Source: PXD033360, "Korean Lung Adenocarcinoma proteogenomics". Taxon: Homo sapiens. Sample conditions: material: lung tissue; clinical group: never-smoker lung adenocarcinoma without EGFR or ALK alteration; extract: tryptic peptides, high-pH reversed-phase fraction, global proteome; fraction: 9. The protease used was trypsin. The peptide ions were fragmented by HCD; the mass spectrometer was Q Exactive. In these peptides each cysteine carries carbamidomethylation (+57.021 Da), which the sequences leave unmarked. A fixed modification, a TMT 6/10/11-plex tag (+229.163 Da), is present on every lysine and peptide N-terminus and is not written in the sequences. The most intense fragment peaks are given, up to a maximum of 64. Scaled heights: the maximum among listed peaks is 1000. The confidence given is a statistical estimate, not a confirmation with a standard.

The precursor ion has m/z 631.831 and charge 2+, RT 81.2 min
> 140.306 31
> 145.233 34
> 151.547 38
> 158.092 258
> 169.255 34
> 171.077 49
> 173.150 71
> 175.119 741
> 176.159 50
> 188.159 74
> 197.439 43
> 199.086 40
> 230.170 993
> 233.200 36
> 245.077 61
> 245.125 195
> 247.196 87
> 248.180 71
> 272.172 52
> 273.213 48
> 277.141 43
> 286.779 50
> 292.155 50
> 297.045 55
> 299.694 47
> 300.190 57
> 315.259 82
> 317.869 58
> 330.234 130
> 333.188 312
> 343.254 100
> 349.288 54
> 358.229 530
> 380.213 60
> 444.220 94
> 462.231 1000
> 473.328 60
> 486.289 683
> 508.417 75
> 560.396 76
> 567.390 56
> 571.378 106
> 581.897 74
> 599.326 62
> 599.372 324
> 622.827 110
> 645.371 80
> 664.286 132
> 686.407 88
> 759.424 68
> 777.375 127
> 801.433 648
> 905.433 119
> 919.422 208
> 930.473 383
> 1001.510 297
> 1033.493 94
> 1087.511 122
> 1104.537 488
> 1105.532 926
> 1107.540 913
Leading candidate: QQISDEASR
Confidence in the match: 99%
PTMs: only the fixed ones
Formula: C48[13C]4H88N15[15N]O20
Explained intensity: 61%
Cleavages seen: 8 of 8
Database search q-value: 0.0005
Source protein: Ubiquitin carboxyl-terminal hydrolase 9X (USP9X, Q93008)
Location: 1223-1231
Observed mass: 1261.647 Da
Specificity: one end was not made by the enzyme
Peak annotations:
> 140.306 31 ?
> 145.233 34 ?
> 151.547 38 ?
> 158.092 258 y1-NH3
> 169.255 34 ?
> 171.077 49 ?
> 173.150 71 ?
> 175.119 741 y1
> 176.159 50 ?
> 188.159 74 ?
> 197.439 43 ?
> 199.086 40 ?
> 230.170 993 intact tag
> 233.200 36 ?
> 245.077 61 internal DE
> 245.125 195 y2-NH3
> 247.196 87 ?
> 248.180 71 ?
> 272.172 52 ?
> 273.213 48 ?
> 277.141 43 ?
> 286.779 50 ?
> 292.155 50 ?
> 297.045 55 ?
> 299.694 47 ?
> 300.190 57 ?
> 315.259 82 ?
> 317.869 58 ?
> 330.234 130 a1
> 333.188 312 y3
> 343.254 100 ?
> 349.288 54 ?
> 358.229 530 b1
> 380.213 60 ?
> 444.220 94 y4-H2O
> 462.231 1000 y4
> 473.328 60 ?
> 486.289 683 b2
> 508.417 75 ?
> 560.396 76 ?
> 567.390 56 ?
> 571.378 106 a3
> 581.897 74 ?
> 599.326 62 ?
> 599.372 324 b3
> 622.827 110 parent-H2O++
> 645.371 80 ?
> 664.286 132 y6
> 686.407 88 b4
> 759.424 68 ?
> 777.375 127 y7
> 801.433 648 b5
> 905.433 119 y8
> 919.422 208 ?
> 930.473 383 b6
> 1001.510 297 b7
> 1033.493 94 ?
> 1087.511 122 ?
> 1104.537 488 ?
> 1105.532 926 ?
> 1107.540 913 ?